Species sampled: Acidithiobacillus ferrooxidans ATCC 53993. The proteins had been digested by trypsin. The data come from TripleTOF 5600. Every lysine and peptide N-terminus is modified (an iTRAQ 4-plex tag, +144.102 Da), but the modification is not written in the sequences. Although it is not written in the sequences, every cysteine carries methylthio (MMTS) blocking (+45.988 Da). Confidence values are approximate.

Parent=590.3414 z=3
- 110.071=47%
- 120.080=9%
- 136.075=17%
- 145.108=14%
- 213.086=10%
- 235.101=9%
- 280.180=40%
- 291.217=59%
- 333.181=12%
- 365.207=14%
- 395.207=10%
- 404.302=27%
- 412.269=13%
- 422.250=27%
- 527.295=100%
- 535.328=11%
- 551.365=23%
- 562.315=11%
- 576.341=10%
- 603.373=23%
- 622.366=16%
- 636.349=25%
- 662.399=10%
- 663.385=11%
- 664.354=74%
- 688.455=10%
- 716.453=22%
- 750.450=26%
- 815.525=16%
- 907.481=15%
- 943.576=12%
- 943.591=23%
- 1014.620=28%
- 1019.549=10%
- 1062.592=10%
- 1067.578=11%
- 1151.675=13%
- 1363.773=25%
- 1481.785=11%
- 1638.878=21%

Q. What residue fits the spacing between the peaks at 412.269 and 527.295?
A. Spacing 115.026 -> aspartate (D), residue mass 115.027.

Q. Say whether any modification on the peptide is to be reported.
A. Modifications to report: none.

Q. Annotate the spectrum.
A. 527.295 -> b4; 664.354 -> b5; 291.217 -> y1; 110.071 -> immonium H; 404.302 -> y2; 750.450 -> y5; 551.365 -> y3; 145.108 -> tag ion; 412.269 -> b3; 662.399 -> y4-17; 1019.549 -> b8; 120.080 -> immonium F

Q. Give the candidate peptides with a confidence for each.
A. PGIDHIEIAQFLK - confident, 99%

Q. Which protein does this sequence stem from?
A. Cyclic nucleotide-binding domain-containing protein (DN052_14160, A0A2W1KL71), residues 2 to 14.

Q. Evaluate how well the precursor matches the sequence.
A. Expected m/z 590.3448; deviation -5.8 ppm.